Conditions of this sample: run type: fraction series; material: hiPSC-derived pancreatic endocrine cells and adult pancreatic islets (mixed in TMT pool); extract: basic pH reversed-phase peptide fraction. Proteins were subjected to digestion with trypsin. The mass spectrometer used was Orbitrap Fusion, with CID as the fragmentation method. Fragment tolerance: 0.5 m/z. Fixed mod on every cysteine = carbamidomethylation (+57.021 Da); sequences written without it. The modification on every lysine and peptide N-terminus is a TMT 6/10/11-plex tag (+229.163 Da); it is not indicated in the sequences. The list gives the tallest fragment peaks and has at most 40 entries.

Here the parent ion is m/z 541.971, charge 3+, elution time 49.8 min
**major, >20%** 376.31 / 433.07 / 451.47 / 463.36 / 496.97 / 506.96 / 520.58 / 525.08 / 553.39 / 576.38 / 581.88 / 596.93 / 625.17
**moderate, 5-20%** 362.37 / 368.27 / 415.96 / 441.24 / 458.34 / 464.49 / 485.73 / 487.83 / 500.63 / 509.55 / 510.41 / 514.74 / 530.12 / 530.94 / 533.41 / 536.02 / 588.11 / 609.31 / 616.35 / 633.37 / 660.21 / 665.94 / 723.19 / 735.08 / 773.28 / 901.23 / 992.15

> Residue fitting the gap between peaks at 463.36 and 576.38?
gap=113.02; residue=leucine or isoleucine (L/I); residue mass=113.08

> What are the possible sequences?
* ACQALGAM[+15.9949]LSK	99%

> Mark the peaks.
y1 +K 376.31; y2 +S 463.36; y3 +L 576.38; y4^2 +M[+15.9949] 362.37; b4 660.21; b5 +L 773.28; b6^2 +G 415.96; b7^2 +A 451.47; b8^2 +M[+15.9949] 525.08; b10^2 +LS 625.17; y8-H2O^2 509.55; prec-H2O^3 536.02; y2 M+1 464.49

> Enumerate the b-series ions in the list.
b4, b5, b6, b7, b8 and b10.

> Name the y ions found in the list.
y1, y2, y3 and y4.

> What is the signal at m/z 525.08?
At m/z 525.08: b8^2, corresponding to the first 8 residues (ACQALGAM), charge 2+.

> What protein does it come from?
Negative elongation factor C/D (NELFCD, Q8IXH7), residues 292 to 302.